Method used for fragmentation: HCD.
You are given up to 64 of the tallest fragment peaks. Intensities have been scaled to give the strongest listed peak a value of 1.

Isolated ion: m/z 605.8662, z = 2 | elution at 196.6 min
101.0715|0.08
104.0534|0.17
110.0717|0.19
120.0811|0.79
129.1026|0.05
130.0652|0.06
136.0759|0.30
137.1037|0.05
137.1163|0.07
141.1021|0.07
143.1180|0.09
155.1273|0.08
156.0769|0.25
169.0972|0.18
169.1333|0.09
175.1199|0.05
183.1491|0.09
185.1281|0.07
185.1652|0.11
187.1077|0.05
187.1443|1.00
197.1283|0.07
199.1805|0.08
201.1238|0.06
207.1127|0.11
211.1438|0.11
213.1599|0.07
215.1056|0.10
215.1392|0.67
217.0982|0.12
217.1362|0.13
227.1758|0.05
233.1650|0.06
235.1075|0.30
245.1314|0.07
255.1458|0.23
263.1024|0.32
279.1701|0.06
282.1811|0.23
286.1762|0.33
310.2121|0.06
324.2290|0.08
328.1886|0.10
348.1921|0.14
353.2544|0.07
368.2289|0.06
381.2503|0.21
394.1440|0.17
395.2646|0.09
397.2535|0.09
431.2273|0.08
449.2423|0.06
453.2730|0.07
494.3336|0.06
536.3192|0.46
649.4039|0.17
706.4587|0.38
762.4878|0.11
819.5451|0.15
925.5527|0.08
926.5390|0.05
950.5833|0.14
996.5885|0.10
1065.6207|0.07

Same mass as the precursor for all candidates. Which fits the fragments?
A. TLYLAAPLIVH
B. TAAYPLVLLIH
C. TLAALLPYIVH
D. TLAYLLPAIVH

D, TLAYLLPAIVH. Compare the matched b and y ions: 6 for A, 1 for B, 7 for C and 11 for D.

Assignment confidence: 99%
Labelled peaks: 110.0717 is immonium H | 136.0759 is immonium Y | 141.1021 is internal PA-CO | 156.0769 is y1 | 169.0972 is internal PA | 183.1491 is internal LP-CO | 185.1281 is internal LA | 185.1652 is internal IV-CO | 187.1443 is a2 | 197.1283 is b2-H2O | 199.1805 is internal LL-CO | 207.1127 is internal AY-CO | 211.1438 is internal LP | 213.1599 is internal IV | 215.1392 is b2 | 227.1758 is internal LL | 235.1075 is internal AY | 255.1458 is y2 | 282.1811 is internal LPA | 286.1762 is b3 | 324.2290 is internal LLP | 348.1921 is internal LAY | 368.2289 is y3 | 381.2503 is internal PAIV | 395.2646 is internal LLPA | 431.2273 is b4-H2O | 449.2423 is b4 | 536.3192 is y5 | 649.4039 is y6 | 762.4878 is y7 | 925.5527 is y8 | 996.5885 is y9